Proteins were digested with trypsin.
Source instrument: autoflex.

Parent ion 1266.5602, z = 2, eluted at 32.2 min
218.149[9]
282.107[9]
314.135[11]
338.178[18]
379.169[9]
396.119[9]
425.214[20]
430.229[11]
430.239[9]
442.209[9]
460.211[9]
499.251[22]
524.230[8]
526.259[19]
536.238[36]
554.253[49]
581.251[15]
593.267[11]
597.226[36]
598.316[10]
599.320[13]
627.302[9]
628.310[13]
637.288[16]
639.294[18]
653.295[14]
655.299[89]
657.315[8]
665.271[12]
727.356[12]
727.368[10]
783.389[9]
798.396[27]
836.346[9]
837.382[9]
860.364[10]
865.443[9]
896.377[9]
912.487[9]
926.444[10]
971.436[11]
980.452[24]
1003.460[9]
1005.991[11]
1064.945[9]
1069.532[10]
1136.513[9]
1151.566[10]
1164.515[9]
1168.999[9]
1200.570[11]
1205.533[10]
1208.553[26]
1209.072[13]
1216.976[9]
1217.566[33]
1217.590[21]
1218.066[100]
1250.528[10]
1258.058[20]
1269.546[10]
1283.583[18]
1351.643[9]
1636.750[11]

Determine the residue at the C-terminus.
The residue is lysine (K).

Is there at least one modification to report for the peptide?
Yes. Modification list: phosphorylation on S19.

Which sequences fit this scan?
1. SHISETPLDSESPQQAEVS(ph)PDAK 99%

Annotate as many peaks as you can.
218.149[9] y2
282.107[9] n/a
314.135[11] int. ESP
338.178[18] b3
379.169[9] n/a
396.119[9] int. EVS(ph)
425.214[20] b4
430.229[11] y4
430.239[9] n/a
442.209[9] n/a
460.211[9] n/a
499.251[22] y5-H3PO4
524.230[8] n/a
526.259[19] a5
536.238[36] b5-H2O
554.253[49] b5
581.251[15] n/a
593.267[11] n/a
597.226[36] y5
598.316[10] y6-H3PO4
599.320[13] n/a
627.302[9] n/a
628.310[13] n/a
637.288[16] b6-H2O
639.294[18] n/a
653.295[14] n/a
655.299[89] b6
657.315[8] n/a
665.271[12] n/a
727.356[12] n/a
727.368[10] y7-H3PO4
783.389[9] n/a
798.396[27] y8-H3PO4
836.346[9] n/a
837.382[9] n/a
860.364[10] n/a
865.443[9] b8
896.377[9] y8
912.487[9] n/a
926.444[10] y9-H3PO4
971.436[11] n/a
980.452[24] b9
1003.460[9] n/a
1005.991[11] n/a
1064.945[9] n/a
1069.532[10] n/a
1136.513[9] n/a
1151.566[10] y11-H3PO4
1164.515[9] n/a
1168.999[9] n/a
1200.570[11] n/a
1205.533[10] n/a
1208.553[26] n/a
1209.072[13] n/a
1216.976[9] n/a
1217.566[33] parent-H3PO4^2
1217.590[21] n/a
1218.066[100] n/a
1250.528[10] n/a
1258.058[20] parent-NH3^2
1269.546[10] n/a
1283.583[18] b12
1351.643[9] n/a
1636.750[11] b15